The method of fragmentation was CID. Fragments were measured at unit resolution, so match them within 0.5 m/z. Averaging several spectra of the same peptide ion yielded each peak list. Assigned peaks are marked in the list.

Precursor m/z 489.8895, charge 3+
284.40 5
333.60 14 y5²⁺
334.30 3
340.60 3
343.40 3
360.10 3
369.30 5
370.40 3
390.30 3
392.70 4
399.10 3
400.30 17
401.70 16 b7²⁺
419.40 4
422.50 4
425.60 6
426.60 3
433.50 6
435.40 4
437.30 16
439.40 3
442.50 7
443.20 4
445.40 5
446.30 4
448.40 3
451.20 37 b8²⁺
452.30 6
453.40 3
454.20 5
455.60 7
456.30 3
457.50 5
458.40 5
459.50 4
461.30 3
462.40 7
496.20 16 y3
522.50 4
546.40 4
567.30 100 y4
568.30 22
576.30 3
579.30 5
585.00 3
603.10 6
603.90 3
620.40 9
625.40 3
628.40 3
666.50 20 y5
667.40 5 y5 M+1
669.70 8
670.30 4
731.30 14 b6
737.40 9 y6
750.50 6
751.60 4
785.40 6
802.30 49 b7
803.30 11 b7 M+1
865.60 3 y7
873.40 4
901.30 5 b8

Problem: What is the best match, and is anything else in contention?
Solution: GDDWEQAVAYWK
Confidence: 0.99

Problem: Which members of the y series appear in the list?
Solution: y3, y4, y5, y6 and y7.

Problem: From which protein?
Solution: 3-isopropylmalate dehydratase (leu2, O14289), residues 264 to 275.

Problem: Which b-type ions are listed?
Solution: b6, b7 and b8.